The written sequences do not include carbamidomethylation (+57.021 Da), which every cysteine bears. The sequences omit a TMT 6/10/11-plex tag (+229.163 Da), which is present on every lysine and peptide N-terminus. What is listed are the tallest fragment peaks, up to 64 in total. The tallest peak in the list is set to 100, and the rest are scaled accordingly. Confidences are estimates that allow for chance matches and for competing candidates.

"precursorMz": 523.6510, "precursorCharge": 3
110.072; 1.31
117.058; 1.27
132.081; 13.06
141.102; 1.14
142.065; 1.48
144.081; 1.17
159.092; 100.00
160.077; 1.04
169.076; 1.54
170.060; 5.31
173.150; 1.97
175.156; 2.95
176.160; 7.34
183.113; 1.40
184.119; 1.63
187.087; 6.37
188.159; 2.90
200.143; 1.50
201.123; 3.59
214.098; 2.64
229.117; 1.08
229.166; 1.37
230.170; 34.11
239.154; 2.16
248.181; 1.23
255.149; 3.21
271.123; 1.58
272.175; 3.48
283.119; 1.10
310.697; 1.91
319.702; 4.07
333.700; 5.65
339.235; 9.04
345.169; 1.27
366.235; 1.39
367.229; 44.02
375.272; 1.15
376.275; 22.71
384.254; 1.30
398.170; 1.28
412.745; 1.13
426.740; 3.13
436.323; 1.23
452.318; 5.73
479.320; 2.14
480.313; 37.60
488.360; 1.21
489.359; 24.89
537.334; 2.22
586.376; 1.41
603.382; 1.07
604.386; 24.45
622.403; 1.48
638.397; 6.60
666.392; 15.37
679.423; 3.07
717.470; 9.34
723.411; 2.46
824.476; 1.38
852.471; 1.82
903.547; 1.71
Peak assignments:
y1 +K: 376.28
y2 +L: 489.36
y3 +D: 604.39
y4 +L: 717.47
y5 +W: 903.55
b1 +H: 367.23
b1^2: 184.12
b2 +L: 480.31
b3 +W: 666.39
b3^2: 333.70
b4 +W: 852.47
b4^2: 426.74
y3-H2O: 586.38
a1: 339.24
a2: 452.32
a3: 638.40
a4: 824.48
int LD-CO: 201.12
int LD: 229.12
H immonium: 110.07
W immonium: 159.09
cleaved tag: 230.17
Rank 1: HLWWLDLK (0.99)
PTMs: only the fixed ones
Molecular formula: C72[13C]8H119N15[15N]2O15
Monoisotopic mass: 1567.9281 Da
Precursor mass error: +2.0 ppm
Matched intensity: 79%
Bond coverage: 7 of 7
Source protein: Hemopexin (HPX, A0A8C0T7L3)
Position in protein: 375-382
Protein's organism: Canis lupus
Observed mass: 1567.931 Da
Order not shown by the fragments: none

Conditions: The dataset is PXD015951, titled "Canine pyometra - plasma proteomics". The sample analysed here came from Canis lupus familiaris. Experimental condition: material: blood plasma. The digestion used trypsin. The spectra were recorded on Q Exactive Plus.